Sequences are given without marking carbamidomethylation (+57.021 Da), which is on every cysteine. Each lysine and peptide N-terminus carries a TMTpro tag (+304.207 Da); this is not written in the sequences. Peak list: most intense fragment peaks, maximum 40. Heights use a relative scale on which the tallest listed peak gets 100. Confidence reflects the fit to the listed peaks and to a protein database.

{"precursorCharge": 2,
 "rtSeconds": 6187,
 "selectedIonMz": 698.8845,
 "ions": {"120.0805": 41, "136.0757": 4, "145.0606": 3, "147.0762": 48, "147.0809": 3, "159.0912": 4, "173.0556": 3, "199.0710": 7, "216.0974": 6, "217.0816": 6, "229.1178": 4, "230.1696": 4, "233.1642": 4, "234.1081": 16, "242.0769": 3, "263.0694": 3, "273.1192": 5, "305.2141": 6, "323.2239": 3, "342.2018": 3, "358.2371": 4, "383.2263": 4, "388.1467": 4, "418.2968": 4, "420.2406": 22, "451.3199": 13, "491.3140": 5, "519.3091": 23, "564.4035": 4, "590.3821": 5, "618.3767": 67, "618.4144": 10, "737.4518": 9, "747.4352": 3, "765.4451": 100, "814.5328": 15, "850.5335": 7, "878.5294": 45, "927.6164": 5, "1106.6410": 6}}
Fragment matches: 147.0762 = y1+ +Q, 234.1081 = y2+ +S, 420.2406 = b1+ +D, 519.3091 = b2+ +V, 618.3767 = b3+ +V, 765.4451 = b4+ +F, 878.5294 = b5+ +L, 1106.6410 = b7+ +ID, 216.0974 = y2-H2O+, 217.0816 = y2-NH3+, 273.1192 = y3-H2O+, 388.1467 = y4-H2O+, 747.4352 = b4-H2O+, 491.3140 = a2+, 590.3821 = a3+, 737.4518 = a4+, 850.5335 = a5+, 145.0606 = GS internal, 173.0556 = DG internal, 229.1178 = ID internal, 342.2018 = LID internal, 120.0805 = imm(F), 305.2141 = tag ion
Possible peptides: {"DVVFLIDGSQ": "very strong"}
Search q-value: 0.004
From protein: Collagen alpha-3(VI) chain (COL6A3, P12111)
Residues: 1233-1242
Measured neutral mass: 1395.754 Da
Residues the ladder does not order: I6-D7

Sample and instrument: Sample from Homo sapiens. Digestion enzyme: trypsin. Tandem mass spectra were obtained on Orbitrap Exploris 480 by means of HCD fragmentation.